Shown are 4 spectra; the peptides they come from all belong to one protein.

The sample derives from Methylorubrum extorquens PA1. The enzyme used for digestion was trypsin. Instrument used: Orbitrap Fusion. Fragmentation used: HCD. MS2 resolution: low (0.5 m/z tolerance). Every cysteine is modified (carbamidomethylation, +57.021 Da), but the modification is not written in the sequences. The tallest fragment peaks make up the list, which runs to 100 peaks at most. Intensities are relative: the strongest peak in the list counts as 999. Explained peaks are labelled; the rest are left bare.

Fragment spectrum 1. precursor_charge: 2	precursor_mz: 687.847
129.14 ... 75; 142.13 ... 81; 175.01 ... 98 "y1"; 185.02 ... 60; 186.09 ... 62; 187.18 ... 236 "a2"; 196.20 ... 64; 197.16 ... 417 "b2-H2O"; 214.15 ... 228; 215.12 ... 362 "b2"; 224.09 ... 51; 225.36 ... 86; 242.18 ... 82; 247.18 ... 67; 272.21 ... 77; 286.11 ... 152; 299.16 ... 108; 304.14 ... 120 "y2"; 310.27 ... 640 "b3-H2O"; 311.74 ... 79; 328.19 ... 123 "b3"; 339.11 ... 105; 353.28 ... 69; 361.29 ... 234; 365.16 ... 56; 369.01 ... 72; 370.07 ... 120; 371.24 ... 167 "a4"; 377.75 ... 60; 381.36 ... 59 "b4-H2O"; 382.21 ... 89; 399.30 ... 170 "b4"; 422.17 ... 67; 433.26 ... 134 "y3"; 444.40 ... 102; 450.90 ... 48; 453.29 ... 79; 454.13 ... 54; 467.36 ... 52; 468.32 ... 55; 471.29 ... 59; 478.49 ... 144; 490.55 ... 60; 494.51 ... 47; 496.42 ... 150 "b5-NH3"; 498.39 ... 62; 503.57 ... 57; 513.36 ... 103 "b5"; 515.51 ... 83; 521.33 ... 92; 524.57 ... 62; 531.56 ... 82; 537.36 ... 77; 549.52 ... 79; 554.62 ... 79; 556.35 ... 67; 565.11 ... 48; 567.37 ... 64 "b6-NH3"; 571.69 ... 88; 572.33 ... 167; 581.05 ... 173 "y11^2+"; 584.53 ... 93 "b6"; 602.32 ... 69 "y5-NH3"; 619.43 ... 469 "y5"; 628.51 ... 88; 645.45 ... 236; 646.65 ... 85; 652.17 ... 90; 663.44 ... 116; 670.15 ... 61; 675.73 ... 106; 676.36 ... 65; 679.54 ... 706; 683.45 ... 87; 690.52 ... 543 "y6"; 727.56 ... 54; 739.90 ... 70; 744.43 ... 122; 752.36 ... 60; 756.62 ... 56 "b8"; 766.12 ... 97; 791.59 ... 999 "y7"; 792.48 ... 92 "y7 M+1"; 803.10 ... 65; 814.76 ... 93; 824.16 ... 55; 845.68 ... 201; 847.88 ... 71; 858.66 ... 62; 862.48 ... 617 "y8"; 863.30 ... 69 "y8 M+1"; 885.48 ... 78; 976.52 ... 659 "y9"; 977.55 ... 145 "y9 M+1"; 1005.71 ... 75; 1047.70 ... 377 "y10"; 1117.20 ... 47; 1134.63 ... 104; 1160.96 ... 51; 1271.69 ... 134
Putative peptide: LTIANATAGEEER (0.99)

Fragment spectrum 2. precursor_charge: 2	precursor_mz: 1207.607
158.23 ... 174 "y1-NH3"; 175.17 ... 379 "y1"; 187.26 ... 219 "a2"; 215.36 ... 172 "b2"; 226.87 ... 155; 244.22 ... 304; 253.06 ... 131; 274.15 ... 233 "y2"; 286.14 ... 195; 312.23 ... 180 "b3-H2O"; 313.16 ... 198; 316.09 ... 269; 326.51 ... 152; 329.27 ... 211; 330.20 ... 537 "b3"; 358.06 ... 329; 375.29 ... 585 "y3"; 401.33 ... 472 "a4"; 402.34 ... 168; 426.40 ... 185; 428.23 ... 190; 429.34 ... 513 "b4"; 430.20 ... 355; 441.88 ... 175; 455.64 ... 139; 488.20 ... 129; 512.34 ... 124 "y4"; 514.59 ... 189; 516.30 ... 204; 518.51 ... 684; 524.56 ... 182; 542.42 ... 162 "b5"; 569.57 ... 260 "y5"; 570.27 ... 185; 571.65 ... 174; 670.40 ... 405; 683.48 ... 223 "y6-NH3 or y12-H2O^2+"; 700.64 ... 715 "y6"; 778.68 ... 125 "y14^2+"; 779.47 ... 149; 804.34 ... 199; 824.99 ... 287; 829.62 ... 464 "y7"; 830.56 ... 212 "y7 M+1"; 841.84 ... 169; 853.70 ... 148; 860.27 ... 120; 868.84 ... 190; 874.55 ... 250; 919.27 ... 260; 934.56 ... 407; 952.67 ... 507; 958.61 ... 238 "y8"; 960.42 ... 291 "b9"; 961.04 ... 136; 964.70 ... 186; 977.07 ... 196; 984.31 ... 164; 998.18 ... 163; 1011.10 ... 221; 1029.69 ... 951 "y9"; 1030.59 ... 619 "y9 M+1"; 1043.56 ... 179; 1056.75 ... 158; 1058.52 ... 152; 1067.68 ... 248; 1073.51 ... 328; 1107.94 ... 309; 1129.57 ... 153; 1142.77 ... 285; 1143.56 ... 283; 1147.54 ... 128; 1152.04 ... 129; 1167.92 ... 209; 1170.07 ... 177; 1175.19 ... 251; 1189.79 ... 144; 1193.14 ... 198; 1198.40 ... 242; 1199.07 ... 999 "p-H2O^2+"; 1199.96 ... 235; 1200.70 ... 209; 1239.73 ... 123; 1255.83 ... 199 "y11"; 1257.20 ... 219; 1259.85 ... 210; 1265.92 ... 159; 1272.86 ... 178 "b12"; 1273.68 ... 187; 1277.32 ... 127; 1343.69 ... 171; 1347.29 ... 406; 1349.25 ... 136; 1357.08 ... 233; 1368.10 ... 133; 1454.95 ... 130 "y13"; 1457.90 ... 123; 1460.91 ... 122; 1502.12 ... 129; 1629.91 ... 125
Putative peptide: ITDVIDSDTAQLIAEEMGHTVR (0.90)

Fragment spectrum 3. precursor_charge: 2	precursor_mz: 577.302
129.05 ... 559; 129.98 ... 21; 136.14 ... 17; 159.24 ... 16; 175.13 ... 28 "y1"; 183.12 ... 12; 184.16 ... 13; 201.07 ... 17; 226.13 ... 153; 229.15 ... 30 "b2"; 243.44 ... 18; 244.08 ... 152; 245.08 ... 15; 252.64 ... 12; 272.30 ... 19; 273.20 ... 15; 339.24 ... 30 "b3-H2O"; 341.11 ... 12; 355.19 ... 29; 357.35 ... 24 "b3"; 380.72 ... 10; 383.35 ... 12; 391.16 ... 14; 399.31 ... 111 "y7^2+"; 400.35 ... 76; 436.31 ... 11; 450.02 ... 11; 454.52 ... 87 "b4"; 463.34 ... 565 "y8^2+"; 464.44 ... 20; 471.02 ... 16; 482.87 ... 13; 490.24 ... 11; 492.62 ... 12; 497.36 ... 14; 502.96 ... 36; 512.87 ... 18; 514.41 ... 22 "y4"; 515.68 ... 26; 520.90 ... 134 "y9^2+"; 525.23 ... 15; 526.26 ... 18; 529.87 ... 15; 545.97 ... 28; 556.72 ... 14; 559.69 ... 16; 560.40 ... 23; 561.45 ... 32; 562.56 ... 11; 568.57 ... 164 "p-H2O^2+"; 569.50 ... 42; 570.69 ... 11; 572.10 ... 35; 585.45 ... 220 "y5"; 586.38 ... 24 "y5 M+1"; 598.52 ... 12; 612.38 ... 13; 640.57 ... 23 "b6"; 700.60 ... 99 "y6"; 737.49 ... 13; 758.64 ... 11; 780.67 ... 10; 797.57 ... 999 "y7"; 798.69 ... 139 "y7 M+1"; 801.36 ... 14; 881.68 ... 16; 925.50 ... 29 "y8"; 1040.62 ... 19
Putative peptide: IDKPDANPQR (0.99)

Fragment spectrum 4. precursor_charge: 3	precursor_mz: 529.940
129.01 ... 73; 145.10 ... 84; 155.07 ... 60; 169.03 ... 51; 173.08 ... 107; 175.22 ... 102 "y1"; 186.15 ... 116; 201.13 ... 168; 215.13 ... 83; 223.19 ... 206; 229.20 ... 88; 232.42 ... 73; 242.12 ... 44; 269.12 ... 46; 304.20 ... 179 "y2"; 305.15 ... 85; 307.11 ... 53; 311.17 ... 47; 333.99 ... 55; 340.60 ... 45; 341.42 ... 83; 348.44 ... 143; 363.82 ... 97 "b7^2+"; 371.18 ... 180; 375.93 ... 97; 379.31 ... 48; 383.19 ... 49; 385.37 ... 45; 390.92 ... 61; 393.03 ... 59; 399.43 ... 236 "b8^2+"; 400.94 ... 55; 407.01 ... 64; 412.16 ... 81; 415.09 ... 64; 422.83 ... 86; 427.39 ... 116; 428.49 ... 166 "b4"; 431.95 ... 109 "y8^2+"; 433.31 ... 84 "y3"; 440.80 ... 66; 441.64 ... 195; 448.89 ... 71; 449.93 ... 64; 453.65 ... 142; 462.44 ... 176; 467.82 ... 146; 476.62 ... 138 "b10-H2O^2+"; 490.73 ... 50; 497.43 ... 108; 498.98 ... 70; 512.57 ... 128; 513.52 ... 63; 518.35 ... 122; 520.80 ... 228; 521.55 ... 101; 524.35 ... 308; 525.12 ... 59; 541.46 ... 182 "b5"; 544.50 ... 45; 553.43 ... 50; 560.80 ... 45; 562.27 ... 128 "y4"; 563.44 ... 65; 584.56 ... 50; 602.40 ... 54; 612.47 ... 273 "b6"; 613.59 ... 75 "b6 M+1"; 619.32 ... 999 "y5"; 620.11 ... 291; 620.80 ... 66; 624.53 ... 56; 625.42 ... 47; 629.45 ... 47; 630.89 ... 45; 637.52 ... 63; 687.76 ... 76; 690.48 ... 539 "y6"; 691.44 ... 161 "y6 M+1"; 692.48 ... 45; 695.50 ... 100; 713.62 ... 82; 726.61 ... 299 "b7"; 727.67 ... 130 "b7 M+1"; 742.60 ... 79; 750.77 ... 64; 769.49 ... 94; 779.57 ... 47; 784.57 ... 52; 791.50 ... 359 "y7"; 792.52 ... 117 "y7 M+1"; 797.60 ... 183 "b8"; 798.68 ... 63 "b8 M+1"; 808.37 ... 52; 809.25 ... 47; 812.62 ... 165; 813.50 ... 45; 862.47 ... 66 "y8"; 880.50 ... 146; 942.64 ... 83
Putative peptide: GRLTIANATAGEEER (0.99)

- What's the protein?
  Translation initiation factor IF-2 (infB, A0A2N9AQR3).

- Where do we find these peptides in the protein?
  GRLTIANATAGEEER (361-375), LTIANATAGEEER (363-375), ITDVIDSDTAQLIAEEMGHTVR (440-461), IDKPDANPQR (597-606).

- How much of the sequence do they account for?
  47 of 989 amino acid residues (5%).